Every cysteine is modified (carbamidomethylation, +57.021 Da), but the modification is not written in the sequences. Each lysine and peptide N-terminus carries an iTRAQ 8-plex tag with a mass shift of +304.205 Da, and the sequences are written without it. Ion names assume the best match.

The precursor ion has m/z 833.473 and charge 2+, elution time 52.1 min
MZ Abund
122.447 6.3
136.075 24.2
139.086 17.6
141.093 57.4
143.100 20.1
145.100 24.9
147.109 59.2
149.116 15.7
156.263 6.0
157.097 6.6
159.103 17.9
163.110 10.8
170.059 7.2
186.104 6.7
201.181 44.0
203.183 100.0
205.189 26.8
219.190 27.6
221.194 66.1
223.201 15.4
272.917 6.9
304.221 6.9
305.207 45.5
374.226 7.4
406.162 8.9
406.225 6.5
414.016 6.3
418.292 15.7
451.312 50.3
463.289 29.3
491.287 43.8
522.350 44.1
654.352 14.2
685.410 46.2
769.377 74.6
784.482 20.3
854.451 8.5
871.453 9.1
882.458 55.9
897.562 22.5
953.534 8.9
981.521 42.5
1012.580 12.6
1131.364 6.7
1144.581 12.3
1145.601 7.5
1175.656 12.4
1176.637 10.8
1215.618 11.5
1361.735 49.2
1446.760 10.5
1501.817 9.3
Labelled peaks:
451.312 y1
522.350 y2
685.410 y3
784.482 y4
897.562 y5
1012.580 y6
1175.656 y7
491.287 b1
654.352 b2
769.377 b3
882.458 b4
981.521 b5
1144.581 b6
1215.618 b7
463.289 a1
953.534 a5
136.075 imm Y
305.207 whole tag
Shortlist:
  WYDLVYAK, 99%
Calculated monoisotopic mass: 1664.9388 Da; Explained intensity: 45%; Cleavages seen: 7 of 7; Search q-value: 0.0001; Cleavage: one end was not made by the enzyme

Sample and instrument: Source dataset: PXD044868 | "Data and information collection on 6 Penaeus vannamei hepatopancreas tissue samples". Species of origin: Penaeus vannamei. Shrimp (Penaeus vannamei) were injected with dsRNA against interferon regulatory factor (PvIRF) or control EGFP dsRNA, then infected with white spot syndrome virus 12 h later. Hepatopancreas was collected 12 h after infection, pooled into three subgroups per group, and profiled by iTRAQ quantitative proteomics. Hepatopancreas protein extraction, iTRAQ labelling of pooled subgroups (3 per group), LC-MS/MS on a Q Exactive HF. Recorded for this sample: material: hepatopancreas; treatment: white spot syndrome virus infection; time: 12 h post infection. Enzymatic digestion was performed using trypsin. MS instrument: Q Exactive HF.